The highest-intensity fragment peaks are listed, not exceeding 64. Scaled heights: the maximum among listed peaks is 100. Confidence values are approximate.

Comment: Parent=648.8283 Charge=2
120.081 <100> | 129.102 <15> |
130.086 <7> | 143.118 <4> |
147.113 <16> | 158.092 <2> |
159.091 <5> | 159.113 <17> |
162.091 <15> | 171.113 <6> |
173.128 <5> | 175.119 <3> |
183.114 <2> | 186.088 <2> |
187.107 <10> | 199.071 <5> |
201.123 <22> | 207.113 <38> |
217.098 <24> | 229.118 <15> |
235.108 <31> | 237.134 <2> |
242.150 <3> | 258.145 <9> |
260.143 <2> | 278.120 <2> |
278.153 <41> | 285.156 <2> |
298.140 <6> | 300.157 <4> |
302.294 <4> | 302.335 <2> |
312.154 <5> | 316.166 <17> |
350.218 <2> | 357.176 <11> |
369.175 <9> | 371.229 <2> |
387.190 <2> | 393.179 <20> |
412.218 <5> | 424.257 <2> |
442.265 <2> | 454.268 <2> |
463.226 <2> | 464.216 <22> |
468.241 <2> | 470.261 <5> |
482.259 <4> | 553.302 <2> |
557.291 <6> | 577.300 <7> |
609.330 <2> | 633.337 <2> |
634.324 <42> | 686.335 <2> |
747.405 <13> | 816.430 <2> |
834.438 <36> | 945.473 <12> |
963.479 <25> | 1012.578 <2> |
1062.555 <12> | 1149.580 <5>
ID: FSVESLGLAN[Deamidated]MK
Chance of being right: 0.99
Formula: C57H93N13O19S; Calculated monoisotopic mass: 1295.6431 Da; Intensity explained: 85%; Species: Mus musculus; Observed mass: 1295.642 Da; Order not shown by the fragments: none
Interpreted peaks: imm(F) 120.081, y_1-H2O+ 129.102, y_1-NH3+ 130.086, int(LG-CO) 143.118, y_1+ 147.113, int(SV-CO) 159.113, int(LG) 171.113, int(SL-CO) 173.128, int(SL-H2O) 183.114, int(SV) 187.107, int(SL) 201.123, a_2+ 207.113, b_2-H2O+ 217.098, int(VE) 229.118, b_2+ 235.108, int(GLA) 242.150, int(SLG) 258.145, y_2-H2O+ 260.143, y_2+ 278.153, int(LAN[Deamidated]) 300.157, b_3-H2O+ 316.166, int(GLAN[Deamidated]) 357.176, int(SLGL) 371.229, y_3+ 393.179, y_4+ 464.216, y_5+ 577.300, y_6+ 634.324, y_7+ 747.405, y_8-H2O+ 816.430, y_8+ 834.438, y_9-H2O+ 945.473, y_9+ 963.479, y_10+ 1062.555, y_11+ 1149.580

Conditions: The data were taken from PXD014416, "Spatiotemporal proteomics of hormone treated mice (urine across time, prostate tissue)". The sample under study is from Mus musculus. Recorded for this sample: material: prostate; treatment: untreated; time: 8 weeks. Peptides were produced with trypsin as the protease. Run on Q Exactive, fragmented with HCD.